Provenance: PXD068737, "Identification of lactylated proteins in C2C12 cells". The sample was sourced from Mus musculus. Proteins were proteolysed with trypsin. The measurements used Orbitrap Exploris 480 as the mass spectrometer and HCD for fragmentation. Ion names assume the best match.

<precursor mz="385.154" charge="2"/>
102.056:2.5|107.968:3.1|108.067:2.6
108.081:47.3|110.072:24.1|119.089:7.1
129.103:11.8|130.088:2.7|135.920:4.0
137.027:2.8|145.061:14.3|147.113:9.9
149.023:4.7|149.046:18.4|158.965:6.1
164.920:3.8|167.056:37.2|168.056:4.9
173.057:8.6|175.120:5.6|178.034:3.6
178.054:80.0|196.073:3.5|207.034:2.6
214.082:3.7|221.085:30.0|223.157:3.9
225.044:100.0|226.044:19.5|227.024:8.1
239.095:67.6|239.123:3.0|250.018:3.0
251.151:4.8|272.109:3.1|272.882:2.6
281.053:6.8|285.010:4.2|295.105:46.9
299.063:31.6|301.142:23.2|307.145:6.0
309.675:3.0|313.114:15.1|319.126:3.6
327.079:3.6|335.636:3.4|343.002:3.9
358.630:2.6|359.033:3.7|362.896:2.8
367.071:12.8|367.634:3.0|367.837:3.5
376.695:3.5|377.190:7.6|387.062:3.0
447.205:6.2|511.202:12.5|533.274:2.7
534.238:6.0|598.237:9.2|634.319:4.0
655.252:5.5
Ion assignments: 147.113 = y1+ +K; 307.145 = y2+ +C[Carbamidomethyl]; 511.202 = y4+ +GM[Oxidation]; 598.237 = y5+ +S; 655.252 = y6+ +G; 129.103 = y1-H2O+; 130.088 = y1-NH3+; 447.205 = y4-CH4SO+; 534.238 = y5-CH4SO+; 319.126 = y6-H2O++
Ranking:
- NGSGM[Oxidation]C[Carbamidomethyl]K | fairly high, 90%
Mods: oxidation on M5 and carbamidomethylation on C6
Calculated mass: 768.2895 Da
Bonds covered: 5 of 6
Precursor neutral mass: 768.293 Da
Order not shown by the fragments: G4-M5